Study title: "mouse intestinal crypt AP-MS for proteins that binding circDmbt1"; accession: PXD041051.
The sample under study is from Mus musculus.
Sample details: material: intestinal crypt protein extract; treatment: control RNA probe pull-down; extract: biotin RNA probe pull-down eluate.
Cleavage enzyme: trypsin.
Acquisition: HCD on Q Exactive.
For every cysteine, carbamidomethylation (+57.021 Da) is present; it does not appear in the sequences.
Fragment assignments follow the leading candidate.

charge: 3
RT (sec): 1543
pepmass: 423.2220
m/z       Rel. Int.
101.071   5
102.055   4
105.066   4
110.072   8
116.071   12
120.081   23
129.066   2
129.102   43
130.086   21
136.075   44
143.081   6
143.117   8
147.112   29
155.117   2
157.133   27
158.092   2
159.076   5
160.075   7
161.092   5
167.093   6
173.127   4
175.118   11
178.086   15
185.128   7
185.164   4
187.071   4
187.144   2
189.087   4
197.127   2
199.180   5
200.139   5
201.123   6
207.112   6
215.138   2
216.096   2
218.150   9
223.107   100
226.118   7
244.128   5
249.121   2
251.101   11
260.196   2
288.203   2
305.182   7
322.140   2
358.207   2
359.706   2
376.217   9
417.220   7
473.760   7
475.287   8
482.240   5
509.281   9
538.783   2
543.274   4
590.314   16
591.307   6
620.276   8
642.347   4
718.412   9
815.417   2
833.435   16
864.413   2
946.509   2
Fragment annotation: a2 at 223.107, Y immonium at 136.075, y1-H2O at 129.102, y1 at 147.112, internal AL-CO at 157.133, y1-NH3 at 130.086, y8 at 833.435, y6 at 590.314, b2 at 251.101, y10 2+ at 509.281, y2 at 218.150, y4 at 376.217, y7 at 718.412, y5 at 475.287, y9 2+ at 473.760, y8 2+ at 417.220, y3 at 305.182, internal AL at 185.128, y2-NH3 at 201.123, b9 2+ at 482.240, internal AS at 159.076, y2-H2O at 200.139, internal DK at 244.128, y4-H2O at 358.207, y7 2+ at 359.706, y8-H2O at 815.417, y9 at 946.509, b3 at 322.140
Plausible peptides: {"SYALDKDVASAK": "99%"}
PTMs: none
Calculated monoisotopic mass: 1266.6456 Da
Mass error: -1.1 ppm
Explained intensity: 68%
Protein: Leucine-rich PPR motif-containing protein, mitochondrial (Lrpprc, Q6PB66)
Measured neutral mass: 1266.644 Da
Order not fixed by the main ion series: S1-Y2